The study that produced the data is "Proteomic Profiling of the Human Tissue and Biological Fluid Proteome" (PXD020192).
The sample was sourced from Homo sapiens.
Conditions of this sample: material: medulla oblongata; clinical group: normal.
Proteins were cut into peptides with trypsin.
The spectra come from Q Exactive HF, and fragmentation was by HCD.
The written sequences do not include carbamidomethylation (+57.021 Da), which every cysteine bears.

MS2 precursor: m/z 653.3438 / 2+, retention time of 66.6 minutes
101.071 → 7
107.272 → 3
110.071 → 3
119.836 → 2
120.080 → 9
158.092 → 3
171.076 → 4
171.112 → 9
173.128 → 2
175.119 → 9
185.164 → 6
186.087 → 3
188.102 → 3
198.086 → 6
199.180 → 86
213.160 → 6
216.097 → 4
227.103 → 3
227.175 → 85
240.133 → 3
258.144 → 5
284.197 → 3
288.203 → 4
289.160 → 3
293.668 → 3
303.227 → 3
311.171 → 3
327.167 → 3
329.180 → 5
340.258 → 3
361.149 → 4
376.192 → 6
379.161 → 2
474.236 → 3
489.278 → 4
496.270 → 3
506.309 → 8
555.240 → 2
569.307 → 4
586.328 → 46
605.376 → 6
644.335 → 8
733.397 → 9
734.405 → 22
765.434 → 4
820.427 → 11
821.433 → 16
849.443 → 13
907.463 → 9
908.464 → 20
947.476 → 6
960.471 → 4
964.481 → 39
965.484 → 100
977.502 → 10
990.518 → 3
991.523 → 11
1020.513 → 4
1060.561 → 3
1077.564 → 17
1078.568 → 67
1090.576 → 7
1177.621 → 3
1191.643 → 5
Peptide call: QSLQDEVAFLR - secure
Precursor error: +0.4 ppm
Bond coverage: 8 of 10
Protein match: Neurofilament medium polypeptide (NEFM, P07197)
Species: Homo sapiens
Order not fixed by the main ion series: D5-E6, A8-F9
Peak annotations: 101.071 -> a1 | 120.080 -> immonium F | 158.092 -> y1-17 | 175.119 -> y1 | 188.102 -> a2 | 198.086 -> b2-18 | 216.097 -> b2 | 288.203 -> y2 | 311.171 -> b3-18 | 329.180 -> b3 | 489.278 -> y4-17 | 506.309 -> y4 | 555.240 -> b5-17 | 605.376 -> y5 | 644.335 -> p-18^2 | 849.443 -> y7 | 960.471 -> y8-17 | 977.502 -> y8 | 1090.576 -> y9 | 1177.621 -> y10